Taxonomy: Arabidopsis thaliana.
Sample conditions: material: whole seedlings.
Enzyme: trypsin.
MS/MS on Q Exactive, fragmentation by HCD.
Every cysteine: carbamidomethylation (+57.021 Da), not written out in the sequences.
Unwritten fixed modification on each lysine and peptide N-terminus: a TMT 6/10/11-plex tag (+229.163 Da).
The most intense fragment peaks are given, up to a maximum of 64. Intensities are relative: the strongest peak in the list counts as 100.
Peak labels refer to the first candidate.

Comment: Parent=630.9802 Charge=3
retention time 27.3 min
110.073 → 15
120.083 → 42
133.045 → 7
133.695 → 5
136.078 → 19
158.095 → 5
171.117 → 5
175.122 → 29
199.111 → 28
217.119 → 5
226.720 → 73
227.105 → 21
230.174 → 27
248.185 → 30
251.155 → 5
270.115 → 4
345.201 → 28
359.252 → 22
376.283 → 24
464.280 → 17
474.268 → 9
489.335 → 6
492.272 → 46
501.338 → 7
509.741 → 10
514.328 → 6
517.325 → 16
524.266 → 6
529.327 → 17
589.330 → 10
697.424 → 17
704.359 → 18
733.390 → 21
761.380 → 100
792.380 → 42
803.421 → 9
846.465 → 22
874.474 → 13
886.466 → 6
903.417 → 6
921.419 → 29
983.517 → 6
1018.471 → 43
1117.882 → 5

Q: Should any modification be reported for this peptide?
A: No, there is none to report.

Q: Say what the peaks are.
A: 175.122: y1+ +R, 359.252: y3+ +AL, 474.268: y4+ +D, 792.380: y7+ +CGT, 921.419: y8+ +E, 1018.471: y9+ +P, 509.741: y9++, 345.201: b1+ +D, 492.272: b2+ +F, 589.330: b3+ +P, 158.095: y1-NH3+, 903.417: y8-H2O+, 464.280: a2+, 120.083: immonium F, 133.045: immonium C(cam), 230.174: whole tag

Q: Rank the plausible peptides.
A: DFPNGIPECGTDALR [0.90]

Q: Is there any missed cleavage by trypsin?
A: None were missed.

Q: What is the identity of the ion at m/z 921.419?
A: The peak at m/z 921.419 belongs to y8+, i.e. the last 8 residues (ECGTDALR), charge 1+.

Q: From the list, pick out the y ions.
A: y1, y3, y4, y7, y8 and y9.